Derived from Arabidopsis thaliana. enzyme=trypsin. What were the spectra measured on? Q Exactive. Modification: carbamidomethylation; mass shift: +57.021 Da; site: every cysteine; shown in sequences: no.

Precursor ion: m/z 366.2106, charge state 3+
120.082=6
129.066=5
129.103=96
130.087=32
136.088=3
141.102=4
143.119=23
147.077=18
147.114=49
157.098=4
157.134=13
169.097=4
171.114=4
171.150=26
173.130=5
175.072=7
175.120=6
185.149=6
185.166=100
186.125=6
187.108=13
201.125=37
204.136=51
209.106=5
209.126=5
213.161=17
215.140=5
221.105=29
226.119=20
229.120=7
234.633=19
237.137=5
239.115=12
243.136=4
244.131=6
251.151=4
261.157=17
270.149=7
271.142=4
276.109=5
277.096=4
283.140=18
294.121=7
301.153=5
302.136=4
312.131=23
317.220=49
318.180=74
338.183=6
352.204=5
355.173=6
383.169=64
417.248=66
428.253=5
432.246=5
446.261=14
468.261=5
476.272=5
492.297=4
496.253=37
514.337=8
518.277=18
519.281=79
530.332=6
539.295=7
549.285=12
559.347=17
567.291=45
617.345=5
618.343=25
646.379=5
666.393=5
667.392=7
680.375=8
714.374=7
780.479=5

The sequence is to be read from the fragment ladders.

The precursor appears at m/z 366.2106 with charge 3+; its neutral mass is 1095.610 Da.

y-ion ladder, read starting at the C-terminus, from H2O plus a proton (19.018):
y1 147.114: +128.096 = K
y2 261.157: +114.043 = N
y3 318.180: +57.023 = G
y4 417.248: +99.068 = V
y5 530.332: +113.084 = L/I
Whole peptide (MH+) minus the last y ion: 566.29 = an unresolved gap

b series, read from the N-terminus, starting from a proton (1.007):
b2 175.072: +174.065 = maybe S + S
b3 312.131: +137.059 = H
b4 383.169: +71.038 = A
b5 496.253: +113.084 = L/I
b6 567.291: +71.038 = A
b7 680.375: +113.084 = L/I

Partial sequence: [174.065 Da]HALALVGNK. Mass does not tell L from I, so L stands for either.

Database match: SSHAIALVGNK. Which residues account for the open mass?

SS weighs 174.064, for the gap of 174.065.
Whole peptide: calculated 1095.604 Da, measured 1095.610.

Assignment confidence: 99%
Interpreted peaks: y1-18 (129.10), y1-17 (130.09), a2 (147.08), y1 (147.11), b2 (175.07), y4^2 (209.13), y2-17 (244.13), y2 (261.16), int VGN (271.14), b3-18 (294.12), y3-17 (301.15), b3 (312.13), y3 (318.18), a4 (355.17), b4 (383.17), y4 (417.25), a5 (468.26), b5 (496.25), y5 (530.33), a6 (539.30), b6-18 (549.29), b6 (567.29), b7 (680.38)